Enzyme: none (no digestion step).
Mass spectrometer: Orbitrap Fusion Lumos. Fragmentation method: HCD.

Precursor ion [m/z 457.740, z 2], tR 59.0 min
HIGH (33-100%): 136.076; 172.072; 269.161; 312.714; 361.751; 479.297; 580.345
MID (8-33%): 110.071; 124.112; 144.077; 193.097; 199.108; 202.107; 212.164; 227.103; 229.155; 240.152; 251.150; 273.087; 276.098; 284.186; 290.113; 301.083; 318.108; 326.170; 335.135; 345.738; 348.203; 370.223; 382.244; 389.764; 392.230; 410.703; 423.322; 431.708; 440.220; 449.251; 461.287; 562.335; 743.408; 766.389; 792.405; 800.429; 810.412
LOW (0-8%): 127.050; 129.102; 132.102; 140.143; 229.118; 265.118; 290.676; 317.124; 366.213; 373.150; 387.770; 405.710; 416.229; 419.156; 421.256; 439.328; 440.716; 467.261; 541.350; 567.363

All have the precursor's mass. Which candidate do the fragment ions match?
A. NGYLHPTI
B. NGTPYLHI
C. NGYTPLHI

Answer C: NGYTPLHI.

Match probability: 99%
Peak assignments:
y1: 132.102
y2: 269.161
y3: 382.244
y4: 479.297
y4^2+: 240.152
y5: 580.345
y5^2+: 290.676
y6: 743.408
y7: 800.429
b2: 172.072
b3: 335.135
y2-H2O: 251.150
y4-H2O: 461.287
y5-H2O: 562.335
b3-H2O: 317.124
b3-NH3: 318.108
b4-NH3: 419.156
a2: 144.077
internal-TP: 199.108
internal-YT: 265.118
internal-PLH: 348.203
internal-TPLH: 449.251
H immonium: 110.071
Y immonium: 136.076